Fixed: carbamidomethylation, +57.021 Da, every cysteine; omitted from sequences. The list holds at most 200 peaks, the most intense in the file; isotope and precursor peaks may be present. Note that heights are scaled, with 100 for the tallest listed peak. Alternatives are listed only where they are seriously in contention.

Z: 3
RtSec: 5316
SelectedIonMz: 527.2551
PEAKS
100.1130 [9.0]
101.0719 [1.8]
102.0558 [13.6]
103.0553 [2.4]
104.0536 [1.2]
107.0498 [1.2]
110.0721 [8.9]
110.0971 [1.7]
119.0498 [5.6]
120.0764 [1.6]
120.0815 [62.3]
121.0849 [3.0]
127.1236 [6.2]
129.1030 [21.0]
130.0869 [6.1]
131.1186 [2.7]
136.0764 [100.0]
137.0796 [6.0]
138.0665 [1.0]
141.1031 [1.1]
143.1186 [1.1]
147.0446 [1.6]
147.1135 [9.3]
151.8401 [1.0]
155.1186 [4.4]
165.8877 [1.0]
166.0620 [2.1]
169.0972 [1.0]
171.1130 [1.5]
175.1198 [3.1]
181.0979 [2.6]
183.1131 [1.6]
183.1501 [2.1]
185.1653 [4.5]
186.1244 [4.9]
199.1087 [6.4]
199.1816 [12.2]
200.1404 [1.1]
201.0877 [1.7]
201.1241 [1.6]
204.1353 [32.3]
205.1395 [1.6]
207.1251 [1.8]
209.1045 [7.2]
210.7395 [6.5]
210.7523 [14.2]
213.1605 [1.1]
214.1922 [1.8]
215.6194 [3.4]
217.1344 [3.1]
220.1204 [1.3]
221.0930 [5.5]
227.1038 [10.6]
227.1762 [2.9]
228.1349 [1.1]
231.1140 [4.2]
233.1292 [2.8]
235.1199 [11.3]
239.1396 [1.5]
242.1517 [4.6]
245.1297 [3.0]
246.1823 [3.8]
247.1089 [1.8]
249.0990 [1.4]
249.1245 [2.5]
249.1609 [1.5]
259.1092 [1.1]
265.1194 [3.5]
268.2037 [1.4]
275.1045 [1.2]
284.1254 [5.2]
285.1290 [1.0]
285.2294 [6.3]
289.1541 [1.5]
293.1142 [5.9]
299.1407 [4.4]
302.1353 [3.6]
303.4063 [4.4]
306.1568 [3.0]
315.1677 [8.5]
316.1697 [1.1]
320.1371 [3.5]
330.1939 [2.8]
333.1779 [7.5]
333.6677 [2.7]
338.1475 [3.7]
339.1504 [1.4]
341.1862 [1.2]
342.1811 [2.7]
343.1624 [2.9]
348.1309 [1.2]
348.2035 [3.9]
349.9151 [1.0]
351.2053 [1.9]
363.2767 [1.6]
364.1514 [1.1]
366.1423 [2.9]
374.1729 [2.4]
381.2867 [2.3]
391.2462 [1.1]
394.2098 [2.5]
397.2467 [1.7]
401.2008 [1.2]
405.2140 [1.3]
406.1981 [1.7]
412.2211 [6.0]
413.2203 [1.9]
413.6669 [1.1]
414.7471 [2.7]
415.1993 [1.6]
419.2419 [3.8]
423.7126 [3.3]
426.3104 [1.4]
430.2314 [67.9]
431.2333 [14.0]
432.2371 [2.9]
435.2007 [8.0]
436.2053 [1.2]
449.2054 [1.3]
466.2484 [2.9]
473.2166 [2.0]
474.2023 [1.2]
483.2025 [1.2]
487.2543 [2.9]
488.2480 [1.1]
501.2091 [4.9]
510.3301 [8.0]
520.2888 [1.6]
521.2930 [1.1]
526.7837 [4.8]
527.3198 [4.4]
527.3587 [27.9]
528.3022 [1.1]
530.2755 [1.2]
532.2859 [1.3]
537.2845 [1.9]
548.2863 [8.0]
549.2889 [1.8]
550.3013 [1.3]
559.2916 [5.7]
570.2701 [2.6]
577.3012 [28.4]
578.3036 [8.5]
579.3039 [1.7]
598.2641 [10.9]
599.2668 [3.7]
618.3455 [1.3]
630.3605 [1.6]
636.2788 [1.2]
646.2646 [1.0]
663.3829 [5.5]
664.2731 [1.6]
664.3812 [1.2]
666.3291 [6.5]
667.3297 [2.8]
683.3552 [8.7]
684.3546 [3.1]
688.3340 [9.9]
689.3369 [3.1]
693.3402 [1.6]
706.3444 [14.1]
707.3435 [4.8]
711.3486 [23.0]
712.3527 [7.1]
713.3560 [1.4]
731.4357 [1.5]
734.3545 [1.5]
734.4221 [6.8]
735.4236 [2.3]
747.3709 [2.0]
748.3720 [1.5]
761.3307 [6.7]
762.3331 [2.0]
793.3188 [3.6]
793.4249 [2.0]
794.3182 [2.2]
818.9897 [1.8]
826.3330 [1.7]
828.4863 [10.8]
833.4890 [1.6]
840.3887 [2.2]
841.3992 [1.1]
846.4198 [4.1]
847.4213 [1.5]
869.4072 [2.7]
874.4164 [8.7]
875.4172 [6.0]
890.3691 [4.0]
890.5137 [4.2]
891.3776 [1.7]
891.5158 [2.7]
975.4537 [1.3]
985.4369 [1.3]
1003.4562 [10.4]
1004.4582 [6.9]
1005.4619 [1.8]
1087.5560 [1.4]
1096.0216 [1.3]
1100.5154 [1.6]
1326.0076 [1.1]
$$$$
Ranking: {"LPHAEYYEFPEGK": "99%"}
Monoisotopic mass: 1578.7355 Da; Precursor error: +5.1 ppm; Matched intensity: 67%; Backbone bonds with an ion: 10 of 12; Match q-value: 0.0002; Neutral mass: 1578.743 Da; Stretches of unproven order: L1-H3
Labelled peaks:
Imm-E 102.0558
Imm-H 110.0721
Imm-F 120.0815
Imm-F M+1 121.0849
y1-H2O 129.1030
y1-NH3 130.0869
Imm-Y 136.0764
Imm-Y M+1 137.0796
y1 147.1135
a2 183.1501
y2-H2O 186.1244
int(PE-CO) 199.1087
int(AE) 201.0877
y2 204.1353
y2 M+1 205.1395
int(PH-CO) 207.1251
int(HA) 209.1045
y4++ 215.6194
int(FP-CO) 217.1344
int(PE) 227.1038
int(PH) 235.1199
int(FP) 245.1297
int(EY-CO) 265.1194
int(EY-H2O) 275.1045
int(PEG) 284.1254
int(PEG) M+1 285.1290
y5++ 289.1541
int(EY) 293.1142
int(PHA) 306.1568
y3-H2O 315.1677
y3-H2O M+1 316.1697
int(HAE-H2O) 320.1371
b3-H2O 330.1939
y3 333.1779
int(HAE) 338.1475
int(HAE) M+1 339.1504
b3 348.2035
int(AEY) 364.1514
int(EFP) 374.1729
a4 391.2462
y4-H2O 412.2211
y4-H2O M+1 413.2203
b4 419.2419
y4 430.2314
y4 M+1 431.2333
y4 M+2 432.2371
int(PHAE) 435.2007
int(PHAE) M+1 436.2053
int(HAEY) 501.2091
a5 520.2888
a5 M+1 521.2930
b5-H2O 530.2755
b5 548.2863
b5 M+1 549.2889
y5-H2O 559.2916
y5 577.3012
y5 M+1 578.3036
y5 M+2 579.3039
int(PHAEY) 598.2641
int(PHAEY) M+1 599.2668
a6 683.3552
a6 M+1 684.3546
y6-H2O 688.3340
y6-H2O M+1 689.3369
b6-H2O 693.3402
y6 706.3444
y6 M+1 707.3435
b6 711.3486
b6 M+1 712.3527
b6 M+2 713.3560
int(PHAEYY) 761.3307
int(PHAEYY) M+1 762.3331
a7 846.4198
a7 M+1 847.4213
y7 869.4072
b7 874.4164
b7 M+1 875.4172
b8-H2O 985.4369
b8 1003.4562
b8 M+1 1004.4582
b8 M+2 1005.4619

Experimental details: In terms of species, the sample is from Drosophila melanogaster. Digested with trypsin. Fragmentation mode: HCD.